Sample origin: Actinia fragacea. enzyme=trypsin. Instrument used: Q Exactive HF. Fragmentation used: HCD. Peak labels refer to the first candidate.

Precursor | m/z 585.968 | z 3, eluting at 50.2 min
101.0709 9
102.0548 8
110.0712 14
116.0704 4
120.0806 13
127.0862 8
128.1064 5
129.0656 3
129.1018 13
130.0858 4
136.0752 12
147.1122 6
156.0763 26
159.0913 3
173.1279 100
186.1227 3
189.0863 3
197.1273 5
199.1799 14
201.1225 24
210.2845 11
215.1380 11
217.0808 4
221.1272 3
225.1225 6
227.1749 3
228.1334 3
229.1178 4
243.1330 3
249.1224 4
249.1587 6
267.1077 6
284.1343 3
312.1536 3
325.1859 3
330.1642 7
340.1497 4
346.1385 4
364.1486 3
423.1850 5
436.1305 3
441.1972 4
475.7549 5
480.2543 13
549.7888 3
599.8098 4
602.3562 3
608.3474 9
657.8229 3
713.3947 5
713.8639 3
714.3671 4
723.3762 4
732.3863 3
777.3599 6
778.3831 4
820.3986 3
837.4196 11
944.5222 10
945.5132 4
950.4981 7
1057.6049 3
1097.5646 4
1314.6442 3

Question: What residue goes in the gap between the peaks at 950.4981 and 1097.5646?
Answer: Measured gap 147.0665 versus residue mass 147.0684: a match to phenylalanine (F).

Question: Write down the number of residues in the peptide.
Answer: 15 residues.

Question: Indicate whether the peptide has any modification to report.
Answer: None.

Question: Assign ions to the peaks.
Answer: 156.08 y1 | 284.13 y2 | 480.25 y4 | 608.35 y5 | 723.38 y6 | 837.42 y7 | 950.50 y8 | 475.75 y8^2+ | 1097.56 y9 | 599.81 y10^2+ | 713.86 y12^2+ | 778.38 y13^2+ | 201.12 b2 | 330.16 b3 | 267.11 y2-17 | 820.40 y7-17 | 312.15 b3-18 | 173.13 a2 | 189.09 internal DT-28 | 197.13 internal PV | 215.14 internal EL-28 | 217.08 internal DT | 221.13 internal TF-28 | 225.12 internal EL-18 | 228.13 internal LN | 229.12 internal VE | 243.13 internal EL | 249.12 internal TF | 325.19 internal PVQ | 346.14 internal DTF-18 | 364.15 internal DTF | 101.07 Imm-Q | 102.05 Imm-E | 110.07 Imm-H | 120.08 Imm-F | 714.37 y12^2+ M+1

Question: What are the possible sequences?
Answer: TVELDTFLNDKPVQH
Match probability: 0.99
Also possible: none found